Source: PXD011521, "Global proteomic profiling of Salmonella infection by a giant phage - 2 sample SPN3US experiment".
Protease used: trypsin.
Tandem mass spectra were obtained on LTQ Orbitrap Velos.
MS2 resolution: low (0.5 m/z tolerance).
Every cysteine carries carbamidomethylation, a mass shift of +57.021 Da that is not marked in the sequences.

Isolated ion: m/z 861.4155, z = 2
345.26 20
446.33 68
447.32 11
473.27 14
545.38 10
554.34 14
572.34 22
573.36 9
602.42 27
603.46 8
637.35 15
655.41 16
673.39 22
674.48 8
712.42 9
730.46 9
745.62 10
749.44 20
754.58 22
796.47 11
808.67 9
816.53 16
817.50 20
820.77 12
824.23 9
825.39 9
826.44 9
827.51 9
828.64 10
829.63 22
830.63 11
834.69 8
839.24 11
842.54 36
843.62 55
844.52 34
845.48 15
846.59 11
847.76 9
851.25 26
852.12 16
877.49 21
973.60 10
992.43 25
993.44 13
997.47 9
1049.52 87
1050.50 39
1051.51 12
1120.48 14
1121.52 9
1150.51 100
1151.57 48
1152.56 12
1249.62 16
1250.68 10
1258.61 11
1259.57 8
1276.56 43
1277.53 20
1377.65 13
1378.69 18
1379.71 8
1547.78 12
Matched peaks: y3 (345.26), y4 (446.33), y5 (545.38), y6 (602.42), y7 (749.44), y8 (877.49), y9 (992.43), y10 (1049.52), y11 (1150.51), y12 (1249.62), y13 (1378.69), y14++ (754.58), b4 (473.27), b5 (572.34), b6 (673.39), b7 (730.46), b9 (973.60), b10 (1120.48), b12 (1276.56), b13 (1377.65), b15 (1547.78), b5-H2O (554.34), b6-H2O (655.41), b7-H2O (712.42), b12-H2O (1258.61), y4 M+1 (447.32), b5 M+1 (573.36), y6 M+1 (603.46), b6 M+1 (674.48), y9 M+1 (993.44), y10 M+1 (1050.50), b10 M+1 (1121.52), y11 M+1 (1151.57), y12 M+1 (1250.68), b12 M+1 (1277.53), y13 M+1 (1379.71)
Likeliest peptide: TLEEVTGDQM[+15.9949]GVTGLR (secure, 99%)
Share of listed intensity explained: 65%
Backbone bonds with an ion: 13 of 15
Neutral mass: 1720.816 Da
Order not shown by the fragments: T1-L2, G14-L15